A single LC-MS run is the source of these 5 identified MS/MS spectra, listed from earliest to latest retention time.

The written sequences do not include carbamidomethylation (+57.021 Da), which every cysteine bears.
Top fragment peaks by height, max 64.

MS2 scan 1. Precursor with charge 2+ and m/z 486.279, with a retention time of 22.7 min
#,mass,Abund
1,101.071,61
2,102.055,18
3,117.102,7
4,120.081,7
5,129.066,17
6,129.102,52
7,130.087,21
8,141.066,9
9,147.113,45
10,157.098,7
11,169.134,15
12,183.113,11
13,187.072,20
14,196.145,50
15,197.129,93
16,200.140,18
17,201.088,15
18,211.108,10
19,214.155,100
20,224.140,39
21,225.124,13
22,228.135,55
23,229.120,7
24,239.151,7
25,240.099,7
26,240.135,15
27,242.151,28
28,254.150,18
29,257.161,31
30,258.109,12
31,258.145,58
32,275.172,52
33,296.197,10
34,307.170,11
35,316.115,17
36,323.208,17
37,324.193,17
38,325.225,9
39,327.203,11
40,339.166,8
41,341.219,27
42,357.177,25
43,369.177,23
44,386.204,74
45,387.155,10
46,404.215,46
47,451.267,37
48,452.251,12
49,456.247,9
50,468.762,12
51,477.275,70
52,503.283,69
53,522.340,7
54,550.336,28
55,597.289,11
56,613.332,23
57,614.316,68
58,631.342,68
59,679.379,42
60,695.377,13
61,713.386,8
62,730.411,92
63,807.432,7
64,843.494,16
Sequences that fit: {"QLVQVEQK": 0.99}
Bond coverage: 7 of 7 | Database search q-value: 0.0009 | Precursor neutral mass: 970.543 Da
Ion assignments:
147.113 → y1
275.172 → y2
404.215 → y3
503.283 → y4
631.342 → y5
730.411 → y6
843.494 → y7
242.151 → b2
341.219 → b3
129.102 → y1-H2O
130.087 → y1-NH3
257.161 → y2-H2O
258.145 → y2-NH3
386.204 → y3-H2O
613.332 → y5-H2O
614.316 → y5-NH3
307.170 → y5-H2O++
713.386 → y6-NH3
224.140 → b2-H2O
225.124 → b2-NH3
323.208 → b3-H2O
324.193 → b3-NH3
451.267 → b4-H2O
452.251 → b4-NH3
550.336 → b5-H2O
679.379 → b6-H2O
807.432 → b7-H2O
101.071 → a1
214.155 → a2
477.275 → precursor-H2O++
200.140 → internal-VQ-CO
211.108 → internal-VE-H2O
228.135 → internal-VQ
229.120 → internal-VE
240.099 → internal-EQ-H2O
258.109 → internal-EQ
327.203 → internal-VQV
339.166 → internal-QVE-H2O
357.177 → internal-QVE
456.247 → internal-VQVE
102.055 → E immonium

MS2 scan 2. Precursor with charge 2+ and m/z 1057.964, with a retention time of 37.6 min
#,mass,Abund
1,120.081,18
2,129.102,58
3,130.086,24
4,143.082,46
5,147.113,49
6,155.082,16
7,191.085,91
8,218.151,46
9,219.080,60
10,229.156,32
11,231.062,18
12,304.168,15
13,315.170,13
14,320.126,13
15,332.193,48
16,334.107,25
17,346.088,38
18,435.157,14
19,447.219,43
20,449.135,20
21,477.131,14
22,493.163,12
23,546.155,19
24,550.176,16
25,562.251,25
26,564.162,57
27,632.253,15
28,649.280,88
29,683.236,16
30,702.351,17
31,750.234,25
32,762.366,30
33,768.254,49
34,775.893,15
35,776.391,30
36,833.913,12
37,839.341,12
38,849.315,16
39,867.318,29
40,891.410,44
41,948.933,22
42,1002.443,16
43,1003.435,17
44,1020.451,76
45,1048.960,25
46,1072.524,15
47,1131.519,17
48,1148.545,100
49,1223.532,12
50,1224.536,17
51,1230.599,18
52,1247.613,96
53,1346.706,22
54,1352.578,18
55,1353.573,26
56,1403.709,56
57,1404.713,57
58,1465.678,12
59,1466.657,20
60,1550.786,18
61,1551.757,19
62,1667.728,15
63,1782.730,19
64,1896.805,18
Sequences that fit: {"SMDDDFGVVKEEISDDNAK with an M+1 precursor": 0.99}
Bond coverage: 17 of 18 | Precursor neutral mass: 2113.913 Da (M+1 peak)
Ion assignments:
147.113 → y1
218.151 → y2
332.193 → y3
447.219 → y4
562.251 → y5
649.280 → y6
762.366 → y7
891.410 → y8
1020.451 → y9
1148.545 → y10
1247.613 → y11
1403.709 → y13
702.351 → y13++
1550.786 → y14
775.893 → y14++
219.080 → b2
334.107 → b3
449.135 → b4
564.162 → b5
768.254 → b7
867.318 → b8
1223.532 → b11
1352.578 → b12
1667.728 → b15
1782.730 → b16
1896.805 → b17
129.102 → y1-H2O
130.086 → y1-NH3
315.170 → y3-NH3
632.253 → y6-NH3
1002.443 → y9-H2O
1003.435 → y9-NH3
1131.519 → y10-NH3
1230.599 → y11-NH3
546.155 → b5-H2O
750.234 → b7-H2O
849.315 → b8-H2O
191.085 → a2
1048.960 → precursor-NH3++
231.062 → internal-DD
304.168 → internal-FGV
320.126 → internal-DFG
346.088 → internal-DDD
477.131 → internal-MDDD
120.081 → F immonium
776.391 → y14++ 13C
1224.536 → b11 13C
1353.573 → b12 13C
1404.713 → y13 13C

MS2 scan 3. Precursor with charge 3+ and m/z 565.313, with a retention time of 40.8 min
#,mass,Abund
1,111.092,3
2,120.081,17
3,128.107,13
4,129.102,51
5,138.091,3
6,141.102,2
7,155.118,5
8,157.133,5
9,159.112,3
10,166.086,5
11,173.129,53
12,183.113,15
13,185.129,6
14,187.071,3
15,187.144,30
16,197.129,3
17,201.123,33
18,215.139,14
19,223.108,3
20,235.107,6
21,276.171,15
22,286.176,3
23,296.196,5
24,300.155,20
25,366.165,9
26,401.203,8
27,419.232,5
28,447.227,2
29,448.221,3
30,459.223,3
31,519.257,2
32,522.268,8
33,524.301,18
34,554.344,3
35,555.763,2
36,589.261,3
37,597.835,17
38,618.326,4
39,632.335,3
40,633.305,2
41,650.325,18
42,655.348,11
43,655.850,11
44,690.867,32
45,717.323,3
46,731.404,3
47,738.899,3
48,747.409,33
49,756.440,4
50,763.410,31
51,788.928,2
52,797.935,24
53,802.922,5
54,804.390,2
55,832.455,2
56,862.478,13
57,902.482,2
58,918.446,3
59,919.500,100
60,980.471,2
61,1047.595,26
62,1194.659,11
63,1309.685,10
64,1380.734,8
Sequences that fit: {"VTLADFKGVLQRPSY": 0.99}
Bond coverage: 12 of 14 | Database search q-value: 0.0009 | Precursor neutral mass: 1692.917 Da
Ion assignments:
366.165 → y3
522.268 → y4
650.325 → y5
763.410 → y6
862.478 → y7
919.500 → y8
1047.595 → y9
524.301 → y9++
1194.659 → y10
597.835 → y10++
1309.685 → y11
655.348 → y11++
1380.734 → y12
690.867 → y12++
747.409 → y13++
797.935 → y14++
201.123 → b2
832.455 → b8
633.305 → y5-NH3
738.899 → y13-NH3++
788.928 → y14-H2O++
183.113 → b2-H2O
296.196 → b3-H2O
173.129 → a2
157.133 → internal-LA-CO
185.129 → internal-LA
187.071 → internal-AD
187.144 → internal-TL-CO
197.129 → internal-TL-H2O
215.139 → internal-TL
276.171 → internal-FK
286.176 → internal-TLA
300.155 → internal-LAD
401.203 → internal-TLAD
447.227 → internal-LADF
448.221 → internal-DFKG
120.081 → F immonium
655.850 → y11++ 13C

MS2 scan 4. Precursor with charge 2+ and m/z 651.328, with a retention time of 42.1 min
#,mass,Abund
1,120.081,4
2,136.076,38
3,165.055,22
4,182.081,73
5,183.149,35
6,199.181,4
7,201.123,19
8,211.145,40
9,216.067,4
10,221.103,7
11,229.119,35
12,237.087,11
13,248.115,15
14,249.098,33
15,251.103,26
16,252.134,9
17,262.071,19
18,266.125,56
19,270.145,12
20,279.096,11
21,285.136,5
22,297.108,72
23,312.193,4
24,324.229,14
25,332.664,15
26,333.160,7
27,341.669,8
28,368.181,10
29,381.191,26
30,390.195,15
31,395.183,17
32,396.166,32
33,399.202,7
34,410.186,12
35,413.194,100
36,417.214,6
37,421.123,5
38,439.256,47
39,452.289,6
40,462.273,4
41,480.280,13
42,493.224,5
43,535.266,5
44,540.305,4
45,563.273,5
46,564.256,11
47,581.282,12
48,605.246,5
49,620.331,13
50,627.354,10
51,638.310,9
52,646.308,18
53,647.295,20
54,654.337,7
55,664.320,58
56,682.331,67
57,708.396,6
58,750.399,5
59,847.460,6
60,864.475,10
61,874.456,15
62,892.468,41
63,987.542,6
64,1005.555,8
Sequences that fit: {"QHFPATPLLDY": 0.99}
Bond coverage: 8 of 10 | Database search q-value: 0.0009 | Precursor neutral mass: 1300.641 Da
Ion assignments:
182.081 → y1
297.108 → y2
620.331 → y5
266.125 → b2
413.194 → b3
581.282 → b5
682.331 → b6
341.669 → b6++
390.195 → b7++
892.468 → b8
1005.555 → b9
279.096 → y2-H2O
248.115 → b2-H2O
249.098 → b2-NH3
395.183 → b3-H2O
396.166 → b3-NH3
493.224 → b4-NH3
563.273 → b5-H2O
564.256 → b5-NH3
664.320 → b6-H2O
332.664 → b6-H2O++
333.160 → b6-NH3++
381.191 → b7-H2O++
874.456 → b8-H2O
987.542 → b9-H2O
654.337 → a6
864.475 → a8
183.149 → internal-PL-CO
201.123 → internal-LD-CO
211.145 → internal-PL
229.119 → internal-LD
252.134 → internal-PAT-H2O
270.145 → internal-PAT
285.136 → internal-HF
312.193 → internal-TPL
324.229 → internal-PLL
417.214 → internal-FPAT
439.256 → internal-PLLD
480.280 → internal-PATPL
120.081 → F immonium
136.076 → Y immonium

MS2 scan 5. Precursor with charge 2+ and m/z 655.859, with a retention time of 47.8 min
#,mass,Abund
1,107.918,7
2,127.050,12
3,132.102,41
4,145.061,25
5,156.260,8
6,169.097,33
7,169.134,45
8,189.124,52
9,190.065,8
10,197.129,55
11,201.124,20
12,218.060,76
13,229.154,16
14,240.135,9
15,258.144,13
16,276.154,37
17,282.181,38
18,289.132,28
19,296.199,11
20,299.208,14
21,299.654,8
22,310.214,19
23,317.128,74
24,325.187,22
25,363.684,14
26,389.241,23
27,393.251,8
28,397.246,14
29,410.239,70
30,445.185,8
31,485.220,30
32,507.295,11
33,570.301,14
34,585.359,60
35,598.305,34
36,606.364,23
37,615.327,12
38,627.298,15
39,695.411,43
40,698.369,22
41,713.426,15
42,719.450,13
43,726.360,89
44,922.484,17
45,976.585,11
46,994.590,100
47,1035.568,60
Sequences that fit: {"CGVPAIQPVLSGL": 0.99}
Bond coverage: 9 of 12 | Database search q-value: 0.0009 | Precursor neutral mass: 1309.703 Da
Ion assignments:
132.102 → y1
189.124 → y2
276.154 → y3
389.241 → y4
585.359 → y6
713.426 → y7
994.590 → y10
218.060 → b2
317.128 → b3
485.220 → b5
598.305 → b6
726.360 → b7
922.484 → b9
1035.568 → b10
258.144 → y3-H2O
695.411 → y7-H2O
976.585 → y10-H2O
190.065 → a2
289.132 → a3
698.369 → a7
127.050 → internal-SG-H2O
145.061 → internal-SG
169.097 → internal-PA
169.134 → internal-VP-CO
197.129 → internal-VP
201.124 → internal-LS
282.181 → internal-PAI
310.214 → internal-PVL
325.187 → internal-QPV
397.246 → internal-PVLS
410.239 → internal-PAIQ
507.295 → internal-PAIQP
606.364 → internal-PAIQPV

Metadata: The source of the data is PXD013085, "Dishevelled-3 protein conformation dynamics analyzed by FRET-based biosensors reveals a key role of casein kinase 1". The sample is from Homo sapiens. The sample was digested using trypsin. The fragments were produced by HCD.